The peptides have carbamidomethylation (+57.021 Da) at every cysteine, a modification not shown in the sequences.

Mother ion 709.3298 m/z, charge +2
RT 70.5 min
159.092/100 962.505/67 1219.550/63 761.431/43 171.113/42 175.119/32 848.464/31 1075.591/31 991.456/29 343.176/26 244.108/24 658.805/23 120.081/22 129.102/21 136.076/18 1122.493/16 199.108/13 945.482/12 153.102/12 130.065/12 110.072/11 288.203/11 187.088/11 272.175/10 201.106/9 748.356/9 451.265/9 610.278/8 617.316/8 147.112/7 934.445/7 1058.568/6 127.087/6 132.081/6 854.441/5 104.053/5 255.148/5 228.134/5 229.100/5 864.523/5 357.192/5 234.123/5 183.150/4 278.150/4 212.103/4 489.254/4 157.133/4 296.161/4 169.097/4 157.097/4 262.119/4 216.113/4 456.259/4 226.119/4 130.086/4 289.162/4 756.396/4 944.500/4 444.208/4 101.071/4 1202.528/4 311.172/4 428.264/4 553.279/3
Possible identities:
1) TPPMGWMQWQR (prob. 99%)
Elemental formula: C64H92N18O15S2
Monoisotopic mass: 1416.6431 Da
Matched intensity: 47%
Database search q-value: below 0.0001
Organism: Dreissena polymorpha
Measured neutral mass: 1416.645 Da
Stretches of unproven order: G5-W6, W9-Q10
Explained peaks: y1+ = 175.119 | y3+ = 489.254 | y4+ = 617.316 | y5+ = 748.356 | y7+ = 991.456 | y8+ = 1122.493 | y9+ = 1219.550 | y9++ = 610.278 | y10++ = 658.805 | b2+ = 199.108 | b3+ = 296.161 | y9-NH3+ = 1202.528 | b3-H2O+ = 278.150 | a2+ = 171.113 | int. PM-CO = 201.106 | int. GW-CO = 216.113 | int. PM = 229.100 | int. GW = 244.108 | immonium Q = 101.071 | immonium M = 104.053 | immonium W = 159.092
Another precursor seems to contribute: VGWLNSPNVYIR (2+, m/z 709.38): b2+ = 157.097 | y2+ = 288.203 | b3+ = 343.176 | y3+ = 451.265 | b4+ = 456.259 | y6+ = 761.431 | y7+ = 848.464 | y8+ = 962.505 | y9+ = 1075.591

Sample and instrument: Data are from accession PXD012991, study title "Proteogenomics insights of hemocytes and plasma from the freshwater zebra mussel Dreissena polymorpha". The sample was taken from Dreissena polymorpha. The digestion used trypsin. The measurements were made on Q Exactive.